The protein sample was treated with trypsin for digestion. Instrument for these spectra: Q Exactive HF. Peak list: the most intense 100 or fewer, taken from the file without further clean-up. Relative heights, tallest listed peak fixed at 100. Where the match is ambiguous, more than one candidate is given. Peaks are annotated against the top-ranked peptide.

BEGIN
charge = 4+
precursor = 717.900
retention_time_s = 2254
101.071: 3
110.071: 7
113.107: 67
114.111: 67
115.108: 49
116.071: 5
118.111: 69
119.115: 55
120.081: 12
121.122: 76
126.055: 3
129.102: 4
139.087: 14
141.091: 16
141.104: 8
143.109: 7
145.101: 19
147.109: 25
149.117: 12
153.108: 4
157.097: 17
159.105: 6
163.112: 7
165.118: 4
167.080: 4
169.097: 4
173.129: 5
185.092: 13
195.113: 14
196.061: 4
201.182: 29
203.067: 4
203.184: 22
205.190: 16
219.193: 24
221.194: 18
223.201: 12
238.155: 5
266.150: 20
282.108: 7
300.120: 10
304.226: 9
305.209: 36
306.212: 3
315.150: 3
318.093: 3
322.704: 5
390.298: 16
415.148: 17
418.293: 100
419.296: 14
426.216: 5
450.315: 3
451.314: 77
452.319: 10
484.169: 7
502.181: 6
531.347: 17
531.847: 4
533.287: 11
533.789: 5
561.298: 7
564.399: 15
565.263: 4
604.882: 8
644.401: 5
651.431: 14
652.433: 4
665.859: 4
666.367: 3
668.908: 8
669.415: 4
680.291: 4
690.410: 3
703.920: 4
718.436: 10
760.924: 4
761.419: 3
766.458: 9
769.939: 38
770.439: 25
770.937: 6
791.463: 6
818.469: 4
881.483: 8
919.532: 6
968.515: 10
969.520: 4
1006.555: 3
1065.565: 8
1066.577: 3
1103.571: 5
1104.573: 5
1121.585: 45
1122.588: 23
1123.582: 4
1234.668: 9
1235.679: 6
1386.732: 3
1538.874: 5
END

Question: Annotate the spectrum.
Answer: y1 451.314 | y2 564.399 | y3 651.431 | y4 766.458 | y5 881.483 | y6 968.515 | y7 1065.565 | y7²⁺ 533.287 | y10²⁺ 665.859 | b1 418.293 | b4²⁺ 531.347 | b5²⁺ 604.882 | b6²⁺ 668.908 | b8 1538.874 | b8²⁺ 769.939 | b9²⁺ 818.469 | a1 390.298 | int(PPA) 266.150 | int(SDP-H2O) 282.108 | int(SDP) 300.120 | int(SDD) 318.093 | int(PPAPSD) 565.263 | int(PNK(itraq8)) 644.401 | int(PNK(itraq8)F) 791.463 | int(PNK(itraq8)FQS) 1006.555 | immonium Q 101.071 | intact tag 305.209 | reporter ion 113.107 | reporter ion 114.111 | reporter ion 115.108 | reporter ion 118.111 | reporter ion 119.115 | reporter ion 121.122 | intact tag 13C 306.212 | b1 13C 419.296 | y1 13C 452.319 | b4²⁺ 13C 531.847 | y7²⁺ 13C 533.789 | y3 13C 652.433 | y10²⁺ 13C 666.367 | b6²⁺ 13C 669.415 | b8²⁺ 13C 770.439 | b8²⁺ 13C2 770.937 | y6 13C 969.520 | y7 13C 1066.577

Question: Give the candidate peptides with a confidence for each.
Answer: (itraq8)-IPNK(itraq8)FQSDPPAPSDDSIK(itraq8)
P(correct): 99%

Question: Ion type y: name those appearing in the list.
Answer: y1, y2, y3, y4, y5, y6, y7 and y10.

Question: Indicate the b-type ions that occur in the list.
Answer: b1, b4, b5, b6, b8 and b9.